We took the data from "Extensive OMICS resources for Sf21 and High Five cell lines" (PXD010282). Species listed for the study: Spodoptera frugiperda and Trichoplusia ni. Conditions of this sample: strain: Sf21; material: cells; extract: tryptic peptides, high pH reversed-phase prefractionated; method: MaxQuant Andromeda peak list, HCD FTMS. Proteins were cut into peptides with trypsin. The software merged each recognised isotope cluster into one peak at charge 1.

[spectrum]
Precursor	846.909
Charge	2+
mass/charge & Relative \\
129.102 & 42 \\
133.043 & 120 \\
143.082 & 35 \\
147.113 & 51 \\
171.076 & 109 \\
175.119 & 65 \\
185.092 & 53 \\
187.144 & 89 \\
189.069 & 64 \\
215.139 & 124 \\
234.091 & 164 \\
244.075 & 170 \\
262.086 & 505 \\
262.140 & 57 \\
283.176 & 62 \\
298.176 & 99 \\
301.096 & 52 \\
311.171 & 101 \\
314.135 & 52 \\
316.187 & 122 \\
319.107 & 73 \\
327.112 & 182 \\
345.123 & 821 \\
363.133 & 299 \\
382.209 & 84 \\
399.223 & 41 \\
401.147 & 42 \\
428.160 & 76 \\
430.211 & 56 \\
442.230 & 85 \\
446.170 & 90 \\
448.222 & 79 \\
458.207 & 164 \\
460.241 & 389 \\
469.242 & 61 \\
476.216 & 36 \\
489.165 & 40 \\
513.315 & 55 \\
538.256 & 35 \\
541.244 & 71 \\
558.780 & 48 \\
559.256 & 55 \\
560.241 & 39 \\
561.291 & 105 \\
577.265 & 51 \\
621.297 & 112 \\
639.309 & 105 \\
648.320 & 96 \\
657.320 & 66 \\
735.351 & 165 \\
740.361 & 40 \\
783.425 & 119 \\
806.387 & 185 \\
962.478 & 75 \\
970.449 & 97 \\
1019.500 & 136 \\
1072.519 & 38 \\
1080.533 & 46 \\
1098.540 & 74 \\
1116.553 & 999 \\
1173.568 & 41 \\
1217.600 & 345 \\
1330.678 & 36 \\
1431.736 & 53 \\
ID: C[+57.0215]TTITPGGVASSTPTDK (confidence 99%)
Mods: carbamidomethylation on C1 | Elemental formula: C69H117N19O28S | Monoisotopic mass: 1691.8036 Da | Intensity explained: 76% | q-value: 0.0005
Ion assignments:
y12	1116.553
b3-18	345.123
b2	262.086
y4	460.241
y13	1217.600
b3	363.133
y8	806.387
b2-18	244.075
y7	735.351
b4-18	458.207
a2	234.091
y11	1019.500
internal-TI	215.139
internal-TTI	316.187
a1	133.043
y5	561.291
internal-PGGV	311.171
internal-TTI-18	298.176
y6	648.320
internal-TI-28	187.144
y4-18	442.230
internal-PGGVA	382.209
a4	448.222
y10	962.478
y12-18	1098.540
internal-PGGVAS	469.242
y2	262.140
b5-18	559.256
y15	1431.736
internal-PTD	314.135
y1	147.113
b5	577.265
y12(2+)	558.780
y1-18	129.102
b4	476.216
y14	1330.678